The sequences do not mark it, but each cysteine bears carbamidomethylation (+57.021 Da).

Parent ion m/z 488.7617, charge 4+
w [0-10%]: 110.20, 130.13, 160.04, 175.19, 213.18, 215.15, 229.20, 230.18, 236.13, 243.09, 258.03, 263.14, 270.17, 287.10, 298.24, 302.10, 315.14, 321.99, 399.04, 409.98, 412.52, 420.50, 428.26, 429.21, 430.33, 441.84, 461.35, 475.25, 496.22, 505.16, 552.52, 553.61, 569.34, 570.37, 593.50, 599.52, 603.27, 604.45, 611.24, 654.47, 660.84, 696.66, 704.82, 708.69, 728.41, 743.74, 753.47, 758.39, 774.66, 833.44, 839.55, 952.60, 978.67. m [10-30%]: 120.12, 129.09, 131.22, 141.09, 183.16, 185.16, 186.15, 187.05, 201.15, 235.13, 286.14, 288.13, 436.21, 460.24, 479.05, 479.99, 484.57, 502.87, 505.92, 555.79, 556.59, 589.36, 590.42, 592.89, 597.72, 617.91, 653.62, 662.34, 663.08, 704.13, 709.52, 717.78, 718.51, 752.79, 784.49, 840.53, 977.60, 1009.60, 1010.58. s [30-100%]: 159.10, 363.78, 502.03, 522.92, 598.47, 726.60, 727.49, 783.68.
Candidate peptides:
  TGEVLEEGKGLIHEVWR, 99%
Mods: none
Precursor error: +0.7 ppm
Intensity explained: 32%
Bond coverage: 13 of 16
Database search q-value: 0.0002
Explained peaks:
175.19,y1
460.24,y3
589.36,y4
726.60,y5
363.78,y5²⁺
839.55,y6
420.50,y6²⁺
952.60,y7
1009.60,y8
569.34,y9²⁺
662.34,y11²⁺
783.68,y13²⁺
522.92,y13³⁺
833.44,y14²⁺
617.91,y16³⁺
288.13,b3
758.39,b7
141.09,b2-H2O
270.17,b3-H2O
611.24,b6-H2O
131.22,a2
484.57,parent-H2O⁴⁺
110.20,imm H
461.35,y3 13C
590.42,y4 13C

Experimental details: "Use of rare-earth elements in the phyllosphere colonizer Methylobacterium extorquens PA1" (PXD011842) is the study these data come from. Source organism: Methylorubrum extorquens PA1. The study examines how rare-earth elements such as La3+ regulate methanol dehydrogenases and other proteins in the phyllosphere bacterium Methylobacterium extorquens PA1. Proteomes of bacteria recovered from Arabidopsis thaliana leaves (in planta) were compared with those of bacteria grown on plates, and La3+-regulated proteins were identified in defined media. Conditions of this sample: strain: PA1; material: bacterial cells. The proteins were cleaved with trypsin. The fragmentation method was HCD, and the measurements were made on Orbitrap Fusion. Fragment masses are of low resolution, good to about 0.5 m/z.